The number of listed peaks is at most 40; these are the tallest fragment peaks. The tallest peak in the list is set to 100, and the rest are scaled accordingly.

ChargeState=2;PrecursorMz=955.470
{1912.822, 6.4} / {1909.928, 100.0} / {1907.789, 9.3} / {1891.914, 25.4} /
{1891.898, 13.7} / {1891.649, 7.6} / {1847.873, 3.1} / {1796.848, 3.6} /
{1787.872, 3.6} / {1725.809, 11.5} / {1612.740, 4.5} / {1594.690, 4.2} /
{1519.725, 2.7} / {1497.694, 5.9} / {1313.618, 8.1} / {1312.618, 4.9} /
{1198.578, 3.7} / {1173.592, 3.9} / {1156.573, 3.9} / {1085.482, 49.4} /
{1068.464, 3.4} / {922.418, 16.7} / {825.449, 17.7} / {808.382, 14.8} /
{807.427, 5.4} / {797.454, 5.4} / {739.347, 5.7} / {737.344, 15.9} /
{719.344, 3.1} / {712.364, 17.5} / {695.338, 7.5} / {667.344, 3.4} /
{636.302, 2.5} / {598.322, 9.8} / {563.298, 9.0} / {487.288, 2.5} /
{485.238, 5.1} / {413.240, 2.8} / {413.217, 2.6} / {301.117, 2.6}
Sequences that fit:
1. LALDGQNIYNAC[Propionamide]C[Propionamide]TLR	confident, 99%
Mods: propionamide on C12 and propionamide on C13
Molecular formula: C80H132N24O26S2
Theoretical neutral mass: 1908.9186 Da
Intensity explained: 73%
Backbone bonds with an ion: 10 of 15
From protein: Polypyrimidine tract-binding protein 2 (PTBP2, Q9UKA9)
Position in protein: 236-251
Organism: Homo sapiens
Ion assignments:
{1912.822, 6.4} unassigned / {1909.928, 100.0} precursor / {1907.789, 9.3} unassigned / {1891.914, 25.4} unassigned /
{1891.898, 13.7} unassigned / {1891.649, 7.6} unassigned / {1847.873, 3.1} unassigned / {1796.848, 3.6} y15 /
{1787.872, 3.6} unassigned / {1725.809, 11.5} y14 / {1612.740, 4.5} unassigned / {1594.690, 4.2} unassigned /
{1519.725, 2.7} unassigned / {1497.694, 5.9} y12 / {1313.618, 8.1} unassigned / {1312.618, 4.9} y10 /
{1198.578, 3.7} y9 / {1173.592, 3.9} b11 / {1156.573, 3.9} b11-NH3 / {1085.482, 49.4} y8 /
{1068.464, 3.4} y8-NH3 / {922.418, 16.7} y7 / {825.449, 17.7} b8 / {808.382, 14.8} y6 /
{807.427, 5.4} unassigned / {797.454, 5.4} a8 / {739.347, 5.7} unassigned / {737.344, 15.9} y5 /
{719.344, 3.1} unassigned / {712.364, 17.5} b7 / {695.338, 7.5} b7-NH3 / {667.344, 3.4} unassigned /
{636.302, 2.5} unassigned / {598.322, 9.8} b6 / {563.298, 9.0} y4 / {487.288, 2.5} unassigned /
{485.238, 5.1} unassigned / {413.240, 2.8} b4 / {413.217, 2.6} GQNI internal / {301.117, 2.6} DGQ internal

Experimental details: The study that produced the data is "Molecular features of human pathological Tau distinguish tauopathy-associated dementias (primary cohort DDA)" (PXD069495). The sample originates from Homo sapiens. Recorded for this sample: material: cerebral cortex; clinical group: chronic traumatic encephalopathy; extract: sarkosyl-insoluble fraction. Digestion of the proteins employed trypsin. Instrument | timsTOF Pro.